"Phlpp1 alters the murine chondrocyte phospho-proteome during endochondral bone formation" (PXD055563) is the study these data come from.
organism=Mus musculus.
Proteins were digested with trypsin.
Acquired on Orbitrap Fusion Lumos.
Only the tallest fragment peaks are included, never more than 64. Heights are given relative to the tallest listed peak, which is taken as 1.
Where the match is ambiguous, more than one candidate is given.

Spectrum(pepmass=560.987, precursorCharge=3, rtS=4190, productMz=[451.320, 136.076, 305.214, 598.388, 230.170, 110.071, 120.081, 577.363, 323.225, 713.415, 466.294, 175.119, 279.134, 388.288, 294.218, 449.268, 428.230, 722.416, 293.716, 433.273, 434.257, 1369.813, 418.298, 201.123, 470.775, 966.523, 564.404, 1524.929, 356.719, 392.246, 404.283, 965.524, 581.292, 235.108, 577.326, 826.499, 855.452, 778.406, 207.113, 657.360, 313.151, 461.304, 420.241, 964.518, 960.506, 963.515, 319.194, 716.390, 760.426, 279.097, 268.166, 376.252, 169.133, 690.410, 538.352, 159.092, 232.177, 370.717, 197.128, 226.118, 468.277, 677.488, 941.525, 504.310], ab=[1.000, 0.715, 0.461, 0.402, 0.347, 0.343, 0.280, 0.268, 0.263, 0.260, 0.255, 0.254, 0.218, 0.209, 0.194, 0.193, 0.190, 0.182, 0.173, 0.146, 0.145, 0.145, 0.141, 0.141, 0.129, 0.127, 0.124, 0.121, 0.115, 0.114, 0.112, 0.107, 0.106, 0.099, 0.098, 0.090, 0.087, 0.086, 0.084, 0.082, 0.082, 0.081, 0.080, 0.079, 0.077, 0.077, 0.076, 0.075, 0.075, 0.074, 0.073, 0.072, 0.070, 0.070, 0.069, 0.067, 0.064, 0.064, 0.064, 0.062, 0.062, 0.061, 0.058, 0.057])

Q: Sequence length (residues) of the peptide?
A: Peptide length = 9 residues.

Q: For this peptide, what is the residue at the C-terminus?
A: K = lysine.

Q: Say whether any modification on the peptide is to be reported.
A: Yes. Present: a TMTpro tag on K3 and a TMTpro tag on K9.

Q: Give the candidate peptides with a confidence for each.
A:
  SGK(+304.21)YDLDFK(+304.21)	99%

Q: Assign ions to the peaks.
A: immonium F (120.081), immonium Y (136.076), cleaved tag (305.214), b4++ (370.717), b5++ (428.230), y1+ (451.320), b3+ (577.363), y2+ (598.388), y3+ (713.415), b4-H2O+ (722.416), y4+ (826.499), b5+ (855.452), y5+ (941.525)